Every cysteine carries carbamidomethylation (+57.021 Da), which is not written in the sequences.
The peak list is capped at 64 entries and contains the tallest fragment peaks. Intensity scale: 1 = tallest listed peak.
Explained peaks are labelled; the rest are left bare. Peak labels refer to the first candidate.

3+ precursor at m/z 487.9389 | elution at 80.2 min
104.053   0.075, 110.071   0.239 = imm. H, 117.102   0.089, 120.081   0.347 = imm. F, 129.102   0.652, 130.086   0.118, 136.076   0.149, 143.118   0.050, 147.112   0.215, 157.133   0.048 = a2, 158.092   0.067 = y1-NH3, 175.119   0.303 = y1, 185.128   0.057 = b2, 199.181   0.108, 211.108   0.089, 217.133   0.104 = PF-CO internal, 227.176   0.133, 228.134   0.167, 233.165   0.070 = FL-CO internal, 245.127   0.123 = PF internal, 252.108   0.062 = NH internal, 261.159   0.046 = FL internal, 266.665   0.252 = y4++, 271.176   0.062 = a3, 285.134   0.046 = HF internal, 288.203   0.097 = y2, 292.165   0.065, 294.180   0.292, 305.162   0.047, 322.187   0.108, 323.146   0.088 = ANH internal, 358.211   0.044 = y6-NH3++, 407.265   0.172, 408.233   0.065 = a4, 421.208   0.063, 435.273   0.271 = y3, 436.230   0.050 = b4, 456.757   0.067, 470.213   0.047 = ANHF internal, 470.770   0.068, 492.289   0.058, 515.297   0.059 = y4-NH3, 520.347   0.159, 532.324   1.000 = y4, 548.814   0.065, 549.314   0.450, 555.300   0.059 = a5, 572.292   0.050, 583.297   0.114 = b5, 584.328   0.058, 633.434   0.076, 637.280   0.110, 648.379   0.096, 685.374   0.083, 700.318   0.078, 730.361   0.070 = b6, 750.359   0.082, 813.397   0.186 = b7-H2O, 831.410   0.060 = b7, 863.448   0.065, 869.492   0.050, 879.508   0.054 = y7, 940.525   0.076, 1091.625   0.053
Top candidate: IANHFFTVPFLR [high, 99%]
PTMs: none
Chemical formula: C72H104N18O15
Calculated monoisotopic mass: 1460.7929 Da
Backbone bonds with an ion: 9 of 11
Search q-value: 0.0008
Protein: UDP-N-acetylhexosamine pyrophosphorylase (UAP1, Q16222)
Location: 328-339
Specificity: one end was not made by the enzyme
Order not fixed by the main ion series: I1-A2, N3-H4

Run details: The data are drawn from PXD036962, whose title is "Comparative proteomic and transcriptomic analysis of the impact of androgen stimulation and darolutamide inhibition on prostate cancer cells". The sample originates from Homo sapiens. Sample conditions: strain: VCaP; material: prostate cancer cell line. The protease here was trypsin. The mass spectrometer used was Q Exactive Plus, with HCD as the fragmentation method.